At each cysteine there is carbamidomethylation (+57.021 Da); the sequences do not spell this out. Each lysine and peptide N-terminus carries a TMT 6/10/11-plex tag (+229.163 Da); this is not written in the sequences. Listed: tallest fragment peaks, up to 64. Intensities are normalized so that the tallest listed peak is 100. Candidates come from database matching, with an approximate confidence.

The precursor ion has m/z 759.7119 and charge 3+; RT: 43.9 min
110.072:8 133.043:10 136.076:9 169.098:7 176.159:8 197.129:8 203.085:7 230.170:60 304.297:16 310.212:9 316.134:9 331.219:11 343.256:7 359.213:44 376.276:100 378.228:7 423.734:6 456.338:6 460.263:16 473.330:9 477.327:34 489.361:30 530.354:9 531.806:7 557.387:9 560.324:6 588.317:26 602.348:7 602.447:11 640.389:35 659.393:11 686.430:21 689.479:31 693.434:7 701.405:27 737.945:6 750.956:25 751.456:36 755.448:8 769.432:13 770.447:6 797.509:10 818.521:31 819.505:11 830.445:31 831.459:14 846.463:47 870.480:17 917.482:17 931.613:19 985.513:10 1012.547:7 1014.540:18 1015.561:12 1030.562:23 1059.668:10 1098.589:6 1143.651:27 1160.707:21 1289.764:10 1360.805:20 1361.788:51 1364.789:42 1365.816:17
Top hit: LLTECPAMM[+15.9949]DTEYTK (uncertain); else LLTECPAM[+15.9949]MDTEYTK (uncertain)
From protein: Exportin-2 (Cse1l, A0ABK0L107)
Position in protein: 849-863
Species: Rattus norvegicus
Neutral mass: 2276.114 Da
Labelled peaks, taking the likeliest candidate:
ion	m/z
y1	376.276
tag ion	230.170
b5	846.463
y3	640.389
y2	477.327
b4	686.430
b7	1014.540
y5	870.480
y4	769.432
immonium C(cam)	133.043
y6	985.513
immonium Y	136.076
b3	557.387
b1	343.256
b2	456.338
Probably co-isolated: ETQIESLIK (2+), giving b2 460.263, y2 489.361, b3 588.317, y3 602.447, y4 689.479, b4 701.405, y5 818.521, b5 830.445, b6 917.482, b7 1030.562, y7 1059.668, b8 1143.651, y8 1160.707

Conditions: The sample material stems from Rattus norvegicus. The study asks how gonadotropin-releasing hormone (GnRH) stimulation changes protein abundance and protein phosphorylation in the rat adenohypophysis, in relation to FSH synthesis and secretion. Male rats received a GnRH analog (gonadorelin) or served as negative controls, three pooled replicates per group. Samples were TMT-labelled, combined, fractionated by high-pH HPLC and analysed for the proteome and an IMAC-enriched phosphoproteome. Sample details: material: adenohypophysis; multiplexed conditions: negative control and GnRH (gonadorelin) treated. Digestion of the proteins employed trypsin. Data were collected with HCD fragmentation on Q Exactive HF.